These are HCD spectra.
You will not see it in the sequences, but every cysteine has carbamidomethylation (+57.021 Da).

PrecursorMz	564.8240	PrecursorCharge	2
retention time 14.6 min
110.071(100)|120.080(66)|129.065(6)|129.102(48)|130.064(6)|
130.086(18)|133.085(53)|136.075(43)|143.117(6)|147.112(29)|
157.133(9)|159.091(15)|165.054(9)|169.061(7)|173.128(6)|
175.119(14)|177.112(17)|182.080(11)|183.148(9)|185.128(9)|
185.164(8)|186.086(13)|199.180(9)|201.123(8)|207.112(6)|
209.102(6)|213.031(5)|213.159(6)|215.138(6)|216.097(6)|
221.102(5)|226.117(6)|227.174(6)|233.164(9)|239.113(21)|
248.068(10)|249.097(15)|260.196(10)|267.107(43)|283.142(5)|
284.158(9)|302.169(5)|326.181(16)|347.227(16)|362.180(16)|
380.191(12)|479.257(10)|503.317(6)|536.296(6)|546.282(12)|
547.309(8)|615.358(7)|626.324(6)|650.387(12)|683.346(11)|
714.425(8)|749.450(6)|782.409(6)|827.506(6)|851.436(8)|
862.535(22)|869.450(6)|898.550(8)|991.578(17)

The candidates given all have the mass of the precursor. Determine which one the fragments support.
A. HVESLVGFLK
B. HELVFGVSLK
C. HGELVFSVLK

The answer is B. Ion matches (b and y): 4 for A, 15 for B and 5 for C.

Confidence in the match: near certain, 99%
Ions assigned:
147.112 y1 +K
260.196 y2 +L
347.227 y3 +S
503.317 y5 +GV
650.387 y6 +F
749.450 y7 +V
862.535 y8 +L
991.578 y9 +E
267.107 b2 +HE
380.191 b3 +L
479.257 b4 +V
626.324 b5 +F
683.346 b6 +G
782.409 b7 +V
869.450 b8 +S
129.102 y1-H2O
130.086 y1-NH3
249.097 b2-H2O
362.180 b3-H2O
851.436 b8-H2O
239.113 a2
173.128 internal SL-CO
185.164 internal LV-CO
201.123 internal SL
213.159 internal LV
110.071 immonium H
120.080 immonium F